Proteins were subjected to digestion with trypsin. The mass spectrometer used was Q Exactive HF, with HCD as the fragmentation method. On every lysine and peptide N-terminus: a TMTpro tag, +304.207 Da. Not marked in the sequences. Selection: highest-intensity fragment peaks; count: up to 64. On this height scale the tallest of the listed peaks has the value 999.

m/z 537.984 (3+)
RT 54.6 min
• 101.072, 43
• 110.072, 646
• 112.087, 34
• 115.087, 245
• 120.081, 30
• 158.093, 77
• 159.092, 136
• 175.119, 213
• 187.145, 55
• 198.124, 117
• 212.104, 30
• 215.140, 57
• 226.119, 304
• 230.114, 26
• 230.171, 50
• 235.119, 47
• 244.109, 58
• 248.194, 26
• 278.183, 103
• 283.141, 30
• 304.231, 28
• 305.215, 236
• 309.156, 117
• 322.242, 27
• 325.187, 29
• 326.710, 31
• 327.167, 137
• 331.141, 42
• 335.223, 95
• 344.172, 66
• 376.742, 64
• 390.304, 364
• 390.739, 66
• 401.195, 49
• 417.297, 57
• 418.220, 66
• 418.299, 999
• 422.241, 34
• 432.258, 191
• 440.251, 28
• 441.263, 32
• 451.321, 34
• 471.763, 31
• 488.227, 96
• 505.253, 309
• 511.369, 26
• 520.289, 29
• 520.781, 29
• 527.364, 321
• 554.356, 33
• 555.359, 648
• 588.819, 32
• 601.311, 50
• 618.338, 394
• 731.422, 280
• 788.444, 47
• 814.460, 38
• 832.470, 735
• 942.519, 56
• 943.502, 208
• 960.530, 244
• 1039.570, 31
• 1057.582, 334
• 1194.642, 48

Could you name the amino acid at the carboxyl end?
The residue is arginine (R).

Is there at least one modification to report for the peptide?
No reportable modification.

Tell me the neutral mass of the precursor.
That works out to 1610.930 Da: (m/z − 1.00728) × 3.

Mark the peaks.
y1 +R 175.119 | y3 +GW 418.220 | y4 +S 505.253 | y5 +I 618.338 | y6 +I 731.422 | y7 +T 832.470 | y8 +Q 960.530 | y9 +P 1057.582 | y10 +H 1194.642 | b1 +I 418.299 | b2 +H 555.359 | b2^2+ 278.183 | b3^2+ +P 326.710 | b4^2+ +Q 390.739 | b5^2+ +T 441.263 | y1-17 158.093 | y2-17 344.172 | y3-17 401.195 | y4-17 488.227 | y5-17 601.311 | y7-18 814.460 | y8-18 942.519 | y8-17 943.502 | y8-18^2+ 471.763 | y9-18 1039.570 | y9-18^2+ 520.289 | y9-17^2+ 520.781 | y10-18^2+ 588.819 | b5-18^2+ 432.258 | a1 390.304 | a2 527.364 | int. TI-28 187.145 | int. PQ-28 198.124 | int. QT-18 212.104 | int. TI 215.140 | int. PQ 226.119 | int. QT 230.114 | int. HP 235.119 | int. GW 244.109 | int. PQT-18 309.156 | int. PQT 327.167 | int. SGW 331.141 | int. PQTI 440.251 | imm Q 101.072 | imm H 110.072 | imm R-17 112.087 | imm W 159.092 | cleaved tag 305.215

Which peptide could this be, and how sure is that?
IHPQTIISGWR - 0.99

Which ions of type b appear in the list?
b1, b2, b3, b4 and b5.